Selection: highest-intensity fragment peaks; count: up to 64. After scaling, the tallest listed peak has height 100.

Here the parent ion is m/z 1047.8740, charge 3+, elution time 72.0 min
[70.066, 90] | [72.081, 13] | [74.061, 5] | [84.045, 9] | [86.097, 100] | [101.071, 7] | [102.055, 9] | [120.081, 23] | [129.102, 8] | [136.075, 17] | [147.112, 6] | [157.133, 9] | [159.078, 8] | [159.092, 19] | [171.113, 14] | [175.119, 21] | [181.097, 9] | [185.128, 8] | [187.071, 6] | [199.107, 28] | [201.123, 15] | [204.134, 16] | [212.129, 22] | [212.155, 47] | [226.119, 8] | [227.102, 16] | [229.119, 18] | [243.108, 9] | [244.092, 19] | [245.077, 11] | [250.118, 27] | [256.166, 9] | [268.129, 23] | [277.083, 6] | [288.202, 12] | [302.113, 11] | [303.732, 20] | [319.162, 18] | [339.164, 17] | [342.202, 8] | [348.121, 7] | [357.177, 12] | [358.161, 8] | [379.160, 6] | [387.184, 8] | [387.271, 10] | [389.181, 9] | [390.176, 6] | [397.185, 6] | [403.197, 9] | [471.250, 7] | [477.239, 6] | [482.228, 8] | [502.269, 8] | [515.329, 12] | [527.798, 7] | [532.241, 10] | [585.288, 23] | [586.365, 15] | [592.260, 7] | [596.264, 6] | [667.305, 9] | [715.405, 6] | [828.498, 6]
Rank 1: ALAM(ox)EPQYLLLDEPTSALDPELEAQVLR (0.90)
PTMs: oxidation on M4; Chemical formula: C139H225N33O47S; Calculated monoisotopic mass: 3140.5951 Da; Matched intensity: 48%; Precursor neutral mass: 3140.600 Da; Order taken from the database: A1-L2, P6-D19, P20-E21
Ions assigned:
[70.066, 90] [P immonium] | [72.081, 13] [V immonium] | [74.061, 5] [T immonium] | [84.045, 9] [E-H2O immonium] | [86.097, 100] [L/I immonium] | [101.071, 7] [Q immonium] | [102.055, 9] [E immonium] | [120.081, 23] [?] | [129.102, 8] [?] | [136.075, 17] [Y immonium] | [147.112, 6] [?] | [157.133, 9] [a2] | [159.078, 8] [?] | [159.092, 19] [?] | [171.113, 14] [?] | [175.119, 21] [y1] | [181.097, 9] [?] | [185.128, 8] [b2] | [187.071, 6] [?] | [199.107, 28] [?] | [201.123, 15] [?] | [204.134, 16] [?] | [212.129, 22] [?] | [212.155, 47] [?] | [226.119, 8] [?] | [227.102, 16] [?] | [229.119, 18] [?] | [243.108, 9] [?] | [244.092, 19] [?] | [245.077, 11] [?] | [250.118, 27] [?] | [256.166, 9] [b3] | [268.129, 23] [?] | [277.083, 6] [?] | [288.202, 12] [y2] | [302.113, 11] [?] | [303.732, 20] [?] | [319.162, 18] [?] | [339.164, 17] [?] | [342.202, 8] [int LLD] | [348.121, 7] [int AM(ox)E] | [357.177, 12] [int PTSA] | [358.161, 8] [int LDE] | [379.160, 6] [?] | [387.184, 8] [int SALD] | [387.271, 10] [y3] | [389.181, 9] [int PQY] | [390.176, 6] [?] | [397.185, 6] [?] | [403.197, 9] [b4] | [471.250, 7] [?] | [477.239, 6] [?] | [482.228, 8] [?] | [502.269, 8] [?] | [515.329, 12] [y4] | [527.798, 7] [y9++] | [532.241, 10] [b5] | [585.288, 23] [int PTSALD] | [586.365, 15] [y5] | [592.260, 7] [?] | [596.264, 6] [?] | [667.305, 9] [?] | [715.405, 6] [y6] | [828.498, 6] [y7]

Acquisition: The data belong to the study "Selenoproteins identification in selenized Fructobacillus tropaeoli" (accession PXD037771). The analysed material came from Fructobacillus tropaeoli. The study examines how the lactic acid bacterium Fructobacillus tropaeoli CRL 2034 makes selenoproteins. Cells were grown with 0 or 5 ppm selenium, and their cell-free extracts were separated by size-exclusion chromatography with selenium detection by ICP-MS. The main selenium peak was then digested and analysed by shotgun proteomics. Cell-free extract separated by SEC (Superdex 200) with ICP-MS detection of Se; main peak collected, reduced (DTT), alkylated (iodoacetamide), trypsin digested on filter; nanoLC C18 90 min gradient, Q Exactive HF MS/MS. Sample details: strain: CRL 2034; material: cell-free extract; medium: MRSf; time: 24 h growth; extract: size-exclusion chromatography selenium peak fraction, trypsin digest. Digestion: trypsin. For these measurements the instrument was Q Exactive HF and fragmentation was done by HCD.